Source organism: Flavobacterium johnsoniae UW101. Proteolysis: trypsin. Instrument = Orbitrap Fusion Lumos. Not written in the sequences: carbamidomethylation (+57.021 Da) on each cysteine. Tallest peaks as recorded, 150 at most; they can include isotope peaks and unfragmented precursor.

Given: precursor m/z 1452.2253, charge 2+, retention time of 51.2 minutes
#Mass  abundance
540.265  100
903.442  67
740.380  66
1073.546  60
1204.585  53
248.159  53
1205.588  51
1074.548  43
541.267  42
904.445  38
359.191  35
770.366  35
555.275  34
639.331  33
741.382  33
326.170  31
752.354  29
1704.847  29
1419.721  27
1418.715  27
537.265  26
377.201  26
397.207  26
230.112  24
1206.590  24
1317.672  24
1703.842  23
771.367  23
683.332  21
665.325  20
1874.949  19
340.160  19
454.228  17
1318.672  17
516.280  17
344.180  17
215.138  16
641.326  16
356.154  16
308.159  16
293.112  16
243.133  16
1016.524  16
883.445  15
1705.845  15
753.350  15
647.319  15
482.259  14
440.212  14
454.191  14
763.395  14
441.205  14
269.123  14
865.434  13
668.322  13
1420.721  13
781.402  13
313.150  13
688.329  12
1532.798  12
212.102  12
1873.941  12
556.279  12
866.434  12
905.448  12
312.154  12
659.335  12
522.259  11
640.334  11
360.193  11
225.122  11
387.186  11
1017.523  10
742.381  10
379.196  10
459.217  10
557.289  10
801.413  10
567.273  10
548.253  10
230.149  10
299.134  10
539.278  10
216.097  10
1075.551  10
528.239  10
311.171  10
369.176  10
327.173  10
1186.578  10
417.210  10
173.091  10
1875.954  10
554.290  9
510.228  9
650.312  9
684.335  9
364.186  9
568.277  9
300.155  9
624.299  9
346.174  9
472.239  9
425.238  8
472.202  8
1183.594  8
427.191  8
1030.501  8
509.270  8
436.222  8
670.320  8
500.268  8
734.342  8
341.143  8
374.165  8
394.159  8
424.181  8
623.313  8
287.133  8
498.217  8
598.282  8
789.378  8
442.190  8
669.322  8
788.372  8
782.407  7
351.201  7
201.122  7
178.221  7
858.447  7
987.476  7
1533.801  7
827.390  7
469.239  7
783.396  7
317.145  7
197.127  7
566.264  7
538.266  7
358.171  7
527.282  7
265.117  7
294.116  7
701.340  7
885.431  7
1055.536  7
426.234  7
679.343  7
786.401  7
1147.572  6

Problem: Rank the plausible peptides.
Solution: ELTAGTQSIEGLGDITIMGLYTVYETK
Conf.: confident, 99%

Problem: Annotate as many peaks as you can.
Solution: 173.091 (internal TA), 201.122 (internal SI), 212.102 (internal TQ-H2O), 215.138 (a2), 216.097 (internal QS), 225.122 (b2-H2O), 230.112 (internal TQ), 230.149 (y2-H2O), 243.133 (b2), 248.159 (y2), 265.117 (internal YT), 269.123 (internal GTQ-H2O), 287.133 (internal GTQ), 293.112 (internal YE), 294.116 (internal YE isotope), 299.134 (internal TQS-H2O), 300.155 (internal IEG), 317.145 (internal TQS), 326.170 (b3-H2O), 327.173 (b3-H2O isotope), 344.180 (b3), 346.174 (internal YTV-H2O), 358.171 (internal AGTQ), 359.191 (y3-H2O), 360.193 (y3-H2O isotope), 364.186 (internal YTV), 374.165 (internal GTQS), 377.201 (y3), 387.186 (internal SIEG), 394.159 (internal YET), 397.207 (b4-H2O), 454.228 (b5-H2O), 472.239 (b5), 540.265 (y4), 541.267 (y4 isotope), 555.275 (b6-H2O), 556.279 (b6-H2O isotope), 639.331 (y5), 640.334 (y5 isotope), 683.332 (b7-H2O), 684.335 (b7-H2O isotope), 701.340 (b7), 740.380 (y6), 741.382 (y6 isotope), 742.381 (y6 2nd isotope), 770.366 (b8-H2O), 771.367 (b8-H2O isotope), 788.372 (b8), 789.378 (b8 isotope), 883.445 (b9-H2O), 885.431 (y7-H2O), 903.442 (y7), 904.445 (y7 isotope), 905.448 (y7 2nd isotope), 1016.524 (y8), 1017.523 (y8 isotope), 1030.501 (b10), 1055.536 (y9-H2O), 1073.546 (y9), 1074.548 (y9 isotope), 1075.551 (y9 2nd isotope), 1186.578 (y10-H2O), 1204.585 (y10), 1205.588 (y10 isotope), 1206.590 (y10 2nd isotope), 1317.672 (y11), 1318.672 (y11 isotope), 1418.715 (y12), 1419.721 (y12 isotope), 1420.721 (y12 2nd isotope), 1703.842 (y15), 1704.847 (y15 isotope), 1705.845 (y15 2nd isotope), 1873.941 (y17), 1874.949 (y17 isotope), 1875.954 (y17 2nd isotope)